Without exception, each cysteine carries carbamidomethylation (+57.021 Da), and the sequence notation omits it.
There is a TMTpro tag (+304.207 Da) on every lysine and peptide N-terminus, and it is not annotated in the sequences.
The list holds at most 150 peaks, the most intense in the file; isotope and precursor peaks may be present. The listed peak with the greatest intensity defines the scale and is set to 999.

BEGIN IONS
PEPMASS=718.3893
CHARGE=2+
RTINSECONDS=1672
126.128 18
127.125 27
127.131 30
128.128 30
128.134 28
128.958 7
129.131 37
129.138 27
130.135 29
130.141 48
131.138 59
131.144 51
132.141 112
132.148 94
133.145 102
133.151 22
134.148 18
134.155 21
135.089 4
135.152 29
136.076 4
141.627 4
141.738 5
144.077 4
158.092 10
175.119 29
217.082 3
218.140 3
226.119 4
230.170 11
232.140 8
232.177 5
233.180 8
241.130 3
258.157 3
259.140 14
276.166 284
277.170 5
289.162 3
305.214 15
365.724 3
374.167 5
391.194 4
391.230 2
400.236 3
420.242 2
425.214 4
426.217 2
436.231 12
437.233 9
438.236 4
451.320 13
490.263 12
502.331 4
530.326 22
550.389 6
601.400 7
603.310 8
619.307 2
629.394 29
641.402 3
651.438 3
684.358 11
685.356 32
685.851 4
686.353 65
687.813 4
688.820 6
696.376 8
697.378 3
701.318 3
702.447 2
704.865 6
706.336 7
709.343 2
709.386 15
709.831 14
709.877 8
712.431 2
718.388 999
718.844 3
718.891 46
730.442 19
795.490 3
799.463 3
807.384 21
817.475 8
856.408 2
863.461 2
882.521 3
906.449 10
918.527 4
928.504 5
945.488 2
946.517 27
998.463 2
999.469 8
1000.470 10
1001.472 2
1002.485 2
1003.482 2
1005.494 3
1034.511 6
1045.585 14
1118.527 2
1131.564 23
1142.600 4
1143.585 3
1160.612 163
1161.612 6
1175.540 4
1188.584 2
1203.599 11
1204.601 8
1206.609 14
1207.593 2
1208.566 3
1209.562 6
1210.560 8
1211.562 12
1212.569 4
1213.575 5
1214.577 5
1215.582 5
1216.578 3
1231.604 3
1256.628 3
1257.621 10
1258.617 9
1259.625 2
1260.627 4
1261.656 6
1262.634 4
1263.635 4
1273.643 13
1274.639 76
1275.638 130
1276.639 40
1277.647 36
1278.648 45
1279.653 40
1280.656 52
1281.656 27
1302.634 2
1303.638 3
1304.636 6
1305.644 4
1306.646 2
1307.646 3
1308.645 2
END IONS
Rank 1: PQVTSEVDTR [firm]
Intensity explained: 73%
Cleavages seen: 9 of 9
Source protein: RAC-beta serine/threonine-protein kinase (Akt2, Q60823)
Species: Mus musculus
Measured neutral mass: 1434.764 Da
Order not fixed by the main ion series: none
Fragment ions:
- y1, 175.119
- y2, 276.166
- y3, 391.194
- y4, 490.263
- y5, 619.307
- y6, 706.336
- y7, 807.384
- y8, 906.449
- y9, 1034.511
- b2, 530.326
- b3, 629.394
- b4, 730.442
- b5, 817.475
- b6, 946.517
- b7, 1045.585
- b8, 1160.612
- b9, 1261.656
- y1-NH3, 158.092
- y2-H2O, 258.157
- y2-NH3, 259.140
- y3-NH3, 374.167
- b4-H2O, 712.431
- b5-H2O, 799.463
- b6-H2O, 928.504
- b8-H2O, 1142.600
- b8-NH3, 1143.585
- a2, 502.331
- a3, 601.400
- a4, 702.447
- a6, 918.527
- precursor-H2O²⁺, 709.386
- precursor-NH3²⁺, 709.877
- precursor²⁺, 718.388
- int. SE, 217.082
- intact tag, 305.214
- reporter ion, 126.128
- reporter ion, 127.125
- reporter ion, 127.131
- reporter ion, 128.128
- reporter ion, 128.134
- reporter ion, 129.131
- reporter ion, 129.138
- reporter ion, 130.135
- reporter ion, 130.141
- reporter ion, 131.138
- reporter ion, 131.144
- reporter ion, 132.141
- reporter ion, 132.148
- reporter ion, 133.145
- reporter ion, 133.151
- reporter ion, 134.148
- reporter ion, 134.155
- reporter ion, 135.152
- y2 isotope, 277.170
- precursor²⁺ isotope, 718.891
- b8 isotope, 1161.612

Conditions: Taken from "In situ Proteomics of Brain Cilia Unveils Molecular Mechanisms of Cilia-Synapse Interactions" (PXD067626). The sample was sourced from Mus musculus. Sample details: extract: streptavidin-enriched biotinylated proteins; fraction: fraction 2. The protein sample was treated with trypsin for digestion. The experiment used HCD for fragmentation.